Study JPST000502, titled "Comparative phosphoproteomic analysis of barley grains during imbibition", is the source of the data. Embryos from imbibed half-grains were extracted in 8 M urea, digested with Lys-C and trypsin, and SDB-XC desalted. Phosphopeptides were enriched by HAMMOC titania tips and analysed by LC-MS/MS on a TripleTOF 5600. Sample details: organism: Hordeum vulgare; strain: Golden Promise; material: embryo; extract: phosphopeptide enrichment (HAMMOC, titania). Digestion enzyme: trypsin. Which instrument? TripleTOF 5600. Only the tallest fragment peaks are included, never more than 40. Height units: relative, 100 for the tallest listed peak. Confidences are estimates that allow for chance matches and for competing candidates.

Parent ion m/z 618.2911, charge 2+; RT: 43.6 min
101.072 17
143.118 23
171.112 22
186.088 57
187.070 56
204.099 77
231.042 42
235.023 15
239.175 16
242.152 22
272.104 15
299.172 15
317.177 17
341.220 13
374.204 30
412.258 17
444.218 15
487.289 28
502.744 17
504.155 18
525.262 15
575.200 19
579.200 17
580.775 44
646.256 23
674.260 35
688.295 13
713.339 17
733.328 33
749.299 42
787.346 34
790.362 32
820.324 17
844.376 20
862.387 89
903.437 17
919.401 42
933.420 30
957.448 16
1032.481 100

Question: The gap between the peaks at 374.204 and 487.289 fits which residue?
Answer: It works out to 113.085, which fits leucine or isoleucine (L/I) (residue mass 113.084).

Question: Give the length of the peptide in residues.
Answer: Residues: 10.

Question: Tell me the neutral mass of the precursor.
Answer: Take the m/z, subtract 1.00728, multiply what remains by 2, and you get 1234.568 Da.

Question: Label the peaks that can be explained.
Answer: 204.099 [y2] | 317.177 [y3] | 374.204 [y4] | 487.289 [y5] | 171.112 [b2] | 579.200 [b3] | 749.299 [b5] | 862.387 [b6] | 919.401 [b7] | 1032.481 [b8] | 186.088 [y2-H2O] | 187.070 [y2-NH3] | 299.172 [y3-H2O] | 844.376 [b6-H2O] | 143.118 [a2] | 242.152 [int. LQ] | 341.220 [int. GIIG] | 412.258 [int. IGLQ] | 101.072 [immonium Q]

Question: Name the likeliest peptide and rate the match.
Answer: VAC[+305.0682]GIIGLQG
P(correct): 0.90

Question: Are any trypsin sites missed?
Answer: Zero missed sites.

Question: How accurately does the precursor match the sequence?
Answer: The m/z should be 618.2916 in theory, so the error is -0.8 ppm.

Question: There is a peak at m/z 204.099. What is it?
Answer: m/z 204.099 represents y2, namely the last 2 residues (QG), charge 1+.